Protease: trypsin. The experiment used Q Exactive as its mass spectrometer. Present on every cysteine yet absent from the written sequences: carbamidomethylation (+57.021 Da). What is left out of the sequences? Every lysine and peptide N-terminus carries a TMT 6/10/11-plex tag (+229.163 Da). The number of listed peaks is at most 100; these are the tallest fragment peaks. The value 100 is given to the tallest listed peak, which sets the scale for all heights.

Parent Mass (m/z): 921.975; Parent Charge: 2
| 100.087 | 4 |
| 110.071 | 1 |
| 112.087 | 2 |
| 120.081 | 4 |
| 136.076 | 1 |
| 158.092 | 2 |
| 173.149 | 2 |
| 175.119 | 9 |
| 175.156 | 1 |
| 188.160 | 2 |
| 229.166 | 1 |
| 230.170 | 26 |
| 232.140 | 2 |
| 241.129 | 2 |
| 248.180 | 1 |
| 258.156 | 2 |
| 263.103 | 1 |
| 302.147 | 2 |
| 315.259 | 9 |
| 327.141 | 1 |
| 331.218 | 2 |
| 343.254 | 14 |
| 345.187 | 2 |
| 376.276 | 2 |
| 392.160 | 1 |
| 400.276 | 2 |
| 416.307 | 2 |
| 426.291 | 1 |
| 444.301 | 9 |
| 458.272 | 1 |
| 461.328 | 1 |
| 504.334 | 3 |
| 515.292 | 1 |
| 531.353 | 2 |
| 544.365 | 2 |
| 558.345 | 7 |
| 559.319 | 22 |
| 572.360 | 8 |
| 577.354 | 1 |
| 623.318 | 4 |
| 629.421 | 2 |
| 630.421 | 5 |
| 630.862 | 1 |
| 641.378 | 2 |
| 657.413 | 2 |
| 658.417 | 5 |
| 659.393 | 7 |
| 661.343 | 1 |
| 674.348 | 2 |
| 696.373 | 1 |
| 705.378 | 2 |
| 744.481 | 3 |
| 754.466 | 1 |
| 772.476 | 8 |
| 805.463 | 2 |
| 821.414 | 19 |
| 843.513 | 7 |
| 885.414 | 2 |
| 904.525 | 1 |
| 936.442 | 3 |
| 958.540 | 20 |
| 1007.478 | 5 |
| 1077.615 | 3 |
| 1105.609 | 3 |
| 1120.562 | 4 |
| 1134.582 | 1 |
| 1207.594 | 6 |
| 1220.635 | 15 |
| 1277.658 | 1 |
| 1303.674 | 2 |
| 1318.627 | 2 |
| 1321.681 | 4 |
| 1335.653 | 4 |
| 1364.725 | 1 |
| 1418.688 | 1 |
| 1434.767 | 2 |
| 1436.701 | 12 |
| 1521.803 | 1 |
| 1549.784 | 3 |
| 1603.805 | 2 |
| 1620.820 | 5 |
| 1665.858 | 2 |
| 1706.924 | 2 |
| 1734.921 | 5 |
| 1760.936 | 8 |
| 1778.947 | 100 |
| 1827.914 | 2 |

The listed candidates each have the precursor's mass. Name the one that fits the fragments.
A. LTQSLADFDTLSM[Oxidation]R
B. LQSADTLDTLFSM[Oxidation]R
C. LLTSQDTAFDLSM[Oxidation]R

The answer is A.

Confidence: 0.99
Annotation: 175.119 = y1; 623.318 = y5; 885.414 = y7; 343.254 = b1; 444.301 = b2; 572.360 = b3; 659.393 = b4; 772.476 = b5; 843.513 = b6; 958.540 = b7; 1105.609 = b8; 1220.635 = b9; 1321.681 = b10; 1434.767 = b11; 1521.803 = b12; 158.092 = y1-NH3; 258.156 = y2-CH4SO; 345.187 = y3-CH4SO; 392.160 = y3-NH3; 458.272 = y4-CH4SO; 559.319 = y5-CH4SO; 674.348 = y6-CH4SO; 821.414 = y7-CH4SO; 936.442 = y8-CH4SO; 1007.478 = y9-CH4SO; 1120.562 = y10-CH4SO; 1207.594 = y11-CH4SO; 1335.653 = y12-CH4SO; 1436.701 = y13-CH4SO; 426.291 = b2-H2O; 641.378 = b4-H2O; 754.466 = b5-H2O; 1303.674 = b10-H2O; 315.259 = a1; 416.307 = a2; 544.365 = a3; 744.481 = a5; 1077.615 = a8; 112.087 = imm R-NH3; 120.081 = imm F; 230.170 = intact tag